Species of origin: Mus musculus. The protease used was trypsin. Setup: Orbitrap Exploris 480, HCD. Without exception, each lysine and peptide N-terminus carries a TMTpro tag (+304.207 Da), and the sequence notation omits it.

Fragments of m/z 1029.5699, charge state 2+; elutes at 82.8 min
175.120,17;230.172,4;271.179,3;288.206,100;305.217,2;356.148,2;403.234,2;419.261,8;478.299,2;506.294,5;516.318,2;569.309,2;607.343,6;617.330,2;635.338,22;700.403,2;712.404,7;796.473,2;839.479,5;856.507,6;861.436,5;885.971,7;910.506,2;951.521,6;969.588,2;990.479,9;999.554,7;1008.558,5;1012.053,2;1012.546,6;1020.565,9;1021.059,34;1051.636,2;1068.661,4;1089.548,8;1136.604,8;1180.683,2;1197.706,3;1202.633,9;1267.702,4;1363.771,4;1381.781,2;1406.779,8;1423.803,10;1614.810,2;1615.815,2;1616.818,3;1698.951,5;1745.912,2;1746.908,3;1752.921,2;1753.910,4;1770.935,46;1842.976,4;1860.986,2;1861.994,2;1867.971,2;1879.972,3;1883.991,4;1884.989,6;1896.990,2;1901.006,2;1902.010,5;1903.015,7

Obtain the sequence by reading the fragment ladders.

For precursor m/z 1029.5699 and charge 2+: neutral mass 2057.125 Da.

For the y series, read from the C-terminus and start from water plus a proton (19.018):
y1 175.120: +156.102 = R
y2 288.206: +113.086 = L/I
y3 403.234: +115.028 = D
y4 516.318: +113.084 = L/I
y ion 856.507: +340.189 = residues left unassigned
y ion 969.588: +113.081 = L/I
y ion 1068.661: +99.073 = V
y ion 1197.706: +129.045 = E
y ion 1423.803: +226.097 = a gap that fits E + P (order open)
Remaining mass between the last y ion and MH+: 634.33 = residues left unassigned

Reading the b ions from the N-terminus, with a proton (1.007) as the start:
b1 419.261: +418.254 = N with the terminal +304.21
b2 506.294: +87.033 = S
b3 635.338: +129.044 = E
b5 861.436: +226.098 = a gap that fits E + P (order open)
b6 990.479: +129.043 = E
b7 1089.548: +99.069 = V
b8 1202.633: +113.085 = L/I
b ion 1770.935: +568.302 = residues left unassigned
Subtract the last b ion from the whole peptide (MH+, less water): 269.19 = a gap that fits L/I + R (order open)

These singly charged ions give only part of the sequence: NSE[gap 226.098]EVL[gap 340.189]LDLR. Mass does not tell L from I, so L stands for either.

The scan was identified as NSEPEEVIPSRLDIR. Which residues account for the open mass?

226.098 Da is PE, whose residues add up to 226.095.
340.189 Da is PSR, whose residues add up to 340.186.
Peptide mass: 2057.108 Da (calculated).

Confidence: 0.99
Identified fragments:
175.12  y1
288.21  y2
403.23  y3
516.32  y4
856.51  y7
969.59  y8
1068.66  y9
1197.71  y10
1423.80  y12
712.40  y12²⁺
419.26  b1
506.29  b2
635.34  b3
861.44  b5
990.48  b6
1089.55  b7
1202.63  b8
1770.94  b13
885.97  b13²⁺
271.18  y2-NH3
839.48  y7-NH3
1051.64  y9-NH3
1180.68  y10-NH3
1406.78  y12-NH3
617.33  b3-H2O
1752.92  b13-H2O
1753.91  b13-NH3
478.30  a2
607.34  a3
1020.57  prec-H2O²⁺
1021.06  prec-NH3²⁺
356.15  internal EPE
569.31  internal PSRLD
305.22  intact tag